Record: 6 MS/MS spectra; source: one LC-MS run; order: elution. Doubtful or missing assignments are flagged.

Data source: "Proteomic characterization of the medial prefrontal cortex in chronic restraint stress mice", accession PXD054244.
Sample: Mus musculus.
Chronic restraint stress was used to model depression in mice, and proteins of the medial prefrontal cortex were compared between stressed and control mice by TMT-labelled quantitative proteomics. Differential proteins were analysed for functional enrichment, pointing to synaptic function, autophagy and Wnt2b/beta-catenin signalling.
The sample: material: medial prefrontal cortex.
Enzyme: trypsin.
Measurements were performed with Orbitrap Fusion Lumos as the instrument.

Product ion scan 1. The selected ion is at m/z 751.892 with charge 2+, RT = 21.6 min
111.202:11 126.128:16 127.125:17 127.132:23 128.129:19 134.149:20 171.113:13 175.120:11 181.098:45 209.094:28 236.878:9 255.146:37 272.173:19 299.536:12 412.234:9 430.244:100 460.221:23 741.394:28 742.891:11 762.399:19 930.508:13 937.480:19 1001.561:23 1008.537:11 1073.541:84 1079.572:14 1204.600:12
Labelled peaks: y1 (175.120) | y2 (272.173) | y4 (430.244) | y7 (741.394) | b2 (209.094) | b8 (762.399) | b11 (1073.541) | y2-NH3 (255.146) | y4-H2O (412.234) | y10-NH3 (1008.537) | y11-NH3 (1079.572) | b5-H2O (460.221) | a2 (181.098) | p-H2O 2+ (742.891)
Top hit: Q(-nh3)PPTAAGRPVDASPR
Conf.: 40%

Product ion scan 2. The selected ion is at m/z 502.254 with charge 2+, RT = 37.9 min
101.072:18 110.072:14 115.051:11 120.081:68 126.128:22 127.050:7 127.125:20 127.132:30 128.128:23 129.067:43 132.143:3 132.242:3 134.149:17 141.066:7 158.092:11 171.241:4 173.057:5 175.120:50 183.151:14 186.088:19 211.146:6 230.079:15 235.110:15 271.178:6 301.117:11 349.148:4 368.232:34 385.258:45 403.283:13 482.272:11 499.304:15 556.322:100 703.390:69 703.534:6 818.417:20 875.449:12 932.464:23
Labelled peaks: y1 (175.120) | y3 (385.258) | y4 (499.304) | y5 (556.322) | y6 (703.390) | y7 (818.417) | y8 (875.449) | y9 (932.464) | b2 (129.067) | b3 (186.088) | b4 (301.117) | y2-NH3 (271.178) | y3-NH3 (368.232) | y4-NH3 (482.272) | a2 (101.072) | a3 (158.092) | int GG (115.051) | int GD (173.057) | int PL-CO (183.151) | int PL (211.146) | int GGD (230.079) | imm. F (120.081)
Top hit: AGGDFGNPLR
Conf.: 99%
Mods: none
Molecular formula: C43H66N14O14
Bonds covered: 8 of 9
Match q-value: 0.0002

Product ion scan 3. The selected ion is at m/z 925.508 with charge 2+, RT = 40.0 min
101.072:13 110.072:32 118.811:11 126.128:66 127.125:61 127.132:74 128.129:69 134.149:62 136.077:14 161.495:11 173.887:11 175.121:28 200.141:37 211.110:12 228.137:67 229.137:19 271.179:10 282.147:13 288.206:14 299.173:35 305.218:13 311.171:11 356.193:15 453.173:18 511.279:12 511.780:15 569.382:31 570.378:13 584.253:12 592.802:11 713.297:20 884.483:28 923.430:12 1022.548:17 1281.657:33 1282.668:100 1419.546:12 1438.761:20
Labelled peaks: y1 (175.121) | y2 (288.206) | y5 (569.382) | y8 (884.483) | y9 2+ (511.279) | y10 2+ (592.802) | y11 (1281.657) | b2 (228.137) | b3 (299.173) | b10 (1022.548) | b10 2+ (511.780) | b2-NH3 (211.110) | b3-NH3 (282.147) | a2 (200.141) | a3 (271.179) | int HGEE (453.173) | int PYHGE (584.253) | int PYHGEE (713.297) | imm. H (110.072) | imm. Y (136.077) | y11 iso1 (1282.668)
Top hit: NLALGVPYHGEEPLALR picked at isotope +1
Conf.: 99%
Mods: none
Molecular formula: C84H133N23O24
Bonds covered: 10 of 16
From protein: Spectrin beta chain (Sptb, Q3UGX2)

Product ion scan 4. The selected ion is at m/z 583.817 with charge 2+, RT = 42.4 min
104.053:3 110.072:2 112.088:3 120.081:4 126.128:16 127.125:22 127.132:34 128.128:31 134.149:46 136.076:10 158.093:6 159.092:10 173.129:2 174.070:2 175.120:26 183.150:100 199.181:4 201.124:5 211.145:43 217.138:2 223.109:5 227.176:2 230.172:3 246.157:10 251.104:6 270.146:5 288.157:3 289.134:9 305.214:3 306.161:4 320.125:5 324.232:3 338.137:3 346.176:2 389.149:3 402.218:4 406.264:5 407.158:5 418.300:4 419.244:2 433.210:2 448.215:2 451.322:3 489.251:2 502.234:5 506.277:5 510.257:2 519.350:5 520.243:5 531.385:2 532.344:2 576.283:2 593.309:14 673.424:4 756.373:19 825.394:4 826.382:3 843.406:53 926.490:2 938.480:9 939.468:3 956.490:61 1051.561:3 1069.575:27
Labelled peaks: y1 (175.120) | y2 (306.161) | y3 (419.244) | y4 (506.277) | y5 (593.309) | y6 (756.373) | y7 (843.406) | y8 (956.490) | y9 (1069.575) | b2 (211.145) | b3 (324.232) | y1-NH3 (158.093) | y2-NH3 (289.134) | y3-NH3 (402.218) | y4-NH3 (489.251) | y5-NH3 (576.283) | y5-H2O 2+ (288.157) | y7-H2O (825.394) | y7-NH3 (826.382) | y8-H2O (938.480) | y8-NH3 (939.468) | y9-H2O (1051.561) | a2 (183.150) | int LS-CO (173.129) | int LL-CO (199.181) | int LS (201.124) | int SY-CO (223.109) | int LL (227.176) | int SY (251.104) | int SYS-H2O (320.125) | int SYS (338.137) | imm. M (104.053) | imm. R-NH3 (112.088) | imm. Y (136.076)
Top hit: PLLSYSSLMR
Conf.: 99%
Mods: none
Molecular formula: C52H87N13O15S
Bonds covered: 9 of 9
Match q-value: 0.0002
From protein: Voltage-dependent R-type calcium channel subunit alpha-1E (Cacna1e, Q61290)

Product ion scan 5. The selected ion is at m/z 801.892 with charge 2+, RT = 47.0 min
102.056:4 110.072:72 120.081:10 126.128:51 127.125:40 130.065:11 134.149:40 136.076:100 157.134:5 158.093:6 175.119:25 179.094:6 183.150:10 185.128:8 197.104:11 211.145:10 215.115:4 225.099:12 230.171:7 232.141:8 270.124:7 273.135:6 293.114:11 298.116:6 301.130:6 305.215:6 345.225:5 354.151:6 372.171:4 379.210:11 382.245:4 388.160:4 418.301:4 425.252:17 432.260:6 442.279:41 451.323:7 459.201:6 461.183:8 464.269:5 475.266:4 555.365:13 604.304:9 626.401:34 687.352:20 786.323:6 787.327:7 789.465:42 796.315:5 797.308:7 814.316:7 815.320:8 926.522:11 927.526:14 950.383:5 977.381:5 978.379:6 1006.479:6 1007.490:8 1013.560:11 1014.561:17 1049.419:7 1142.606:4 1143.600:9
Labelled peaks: y1 (175.119) | y2 (232.141) | y3 (345.225) | y4 (442.279) | y5 (555.365) | y6 (626.401) | y7 (789.465) | y8 (926.522) | y9 (1013.560) | y10 (1142.606) | b2 (298.116) | b3 (461.183) | b6 (814.316) | b7 (977.381) | y1-NH3 (158.093) | y2-NH3 (215.115) | y4-NH3 (425.252) | b6-H2O (796.315) | a2 (270.124) | a6 (786.323) | int AL-CO (157.134) | int LP-CO (183.150) | int AL (185.128) | int SH-CO (197.104) | int LP (211.145) | int SH (225.099) | int HY-CO (273.135) | int YE (293.114) | int HY (301.130) | int SHY (388.160) | int SHYA (459.201) | imm. E (102.056) | imm. H (110.072) | imm. Y (136.076)
Top hit: Q(-nh3)WYESHYALPLGR
Conf.: 70%

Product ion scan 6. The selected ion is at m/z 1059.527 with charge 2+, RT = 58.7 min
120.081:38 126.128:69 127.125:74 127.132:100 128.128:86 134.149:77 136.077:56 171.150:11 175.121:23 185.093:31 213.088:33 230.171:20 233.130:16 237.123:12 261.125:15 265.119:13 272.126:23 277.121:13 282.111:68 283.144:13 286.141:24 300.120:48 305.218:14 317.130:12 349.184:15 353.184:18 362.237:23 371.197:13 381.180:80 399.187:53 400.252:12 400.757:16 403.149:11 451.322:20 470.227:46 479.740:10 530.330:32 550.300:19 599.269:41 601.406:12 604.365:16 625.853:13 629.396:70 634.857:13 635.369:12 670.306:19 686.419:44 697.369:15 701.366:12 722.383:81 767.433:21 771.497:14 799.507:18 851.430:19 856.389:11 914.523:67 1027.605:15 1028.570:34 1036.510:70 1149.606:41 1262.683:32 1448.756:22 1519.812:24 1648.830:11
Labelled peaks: y1 (175.121) | y3 (349.184) | y6 (722.383) | y7 (851.430) | y9 (1036.510) | y10 (1149.606) | y11 (1262.683) | y12 (1448.756) | y13 (1519.812) | y14 (1648.830) | b2 (213.088) | b3 (300.120) | b4 (399.187) | b5 (470.227) | b6 (599.269) | b7 (670.306) | b8 (856.389) | b3-H2O (282.111) | b4-H2O (381.180) | a2 (185.093) | a3 (272.126) | int PY-CO (233.130) | int PY (261.125) | imm. Y (136.077)
Top hit: (+26)-DASVAEAWLLGQEPYLSSR
Conf.: 90%
Mods: an acetaldehyde adduct on the N-terminus
Bonds covered: 13 of 18
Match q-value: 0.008
From protein: Spectrin beta chain, non-erythrocytic 1 (Sptbn1, Q62261)